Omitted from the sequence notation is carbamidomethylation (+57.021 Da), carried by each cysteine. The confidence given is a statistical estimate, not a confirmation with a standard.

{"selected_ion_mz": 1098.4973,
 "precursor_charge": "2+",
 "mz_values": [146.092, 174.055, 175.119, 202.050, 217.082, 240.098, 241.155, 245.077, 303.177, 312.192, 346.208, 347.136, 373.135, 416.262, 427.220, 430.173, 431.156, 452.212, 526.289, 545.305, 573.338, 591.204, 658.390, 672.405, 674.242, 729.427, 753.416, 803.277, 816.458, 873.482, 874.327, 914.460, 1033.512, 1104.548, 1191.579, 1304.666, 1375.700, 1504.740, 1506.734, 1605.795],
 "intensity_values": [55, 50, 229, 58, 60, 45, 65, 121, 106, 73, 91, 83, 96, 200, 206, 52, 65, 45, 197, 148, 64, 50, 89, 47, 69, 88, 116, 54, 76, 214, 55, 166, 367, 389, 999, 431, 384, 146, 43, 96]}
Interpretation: DEQW(diox)TEALSACGSALELQR, probability 0.90
Monoisotopic mass: 2194.9801 Da | Explained intensity: 75% | Bonds covered: 17 of 18 | Observed mass: 2194.980 Da
Fragment matches: {"y1": 175.119, "a2": 217.082, "b2": 245.077, "y2": 303.177, "internal QW(diox)": 347.136, "b3": 373.135, "y3": 416.262, "y4": 545.305, "b4": 591.204, "y5": 658.390, "b5-H2O": 674.242, "y6": 729.427, "y7": 816.458, "y8": 873.482, "b7-H2O": 874.327, "y9": 1033.512, "y10": 1104.548, "y11": 1191.579, "y12": 1304.666, "y13": 1375.700, "y14": 1504.740, "y15": 1605.795}

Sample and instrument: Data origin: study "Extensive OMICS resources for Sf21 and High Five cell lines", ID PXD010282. Species listed for the study: Spodoptera frugiperda and Trichoplusia ni. Experimental condition: strain: Sf21; material: cells; extract: tryptic peptides, high pH reversed-phase prefractionated; method: MaxQuant Andromeda peak list, HCD FTMS. The protein sample was treated with trypsin for digestion. Fragment m/z values are singly charged equivalents where a charge could be assigned, and as recorded otherwise.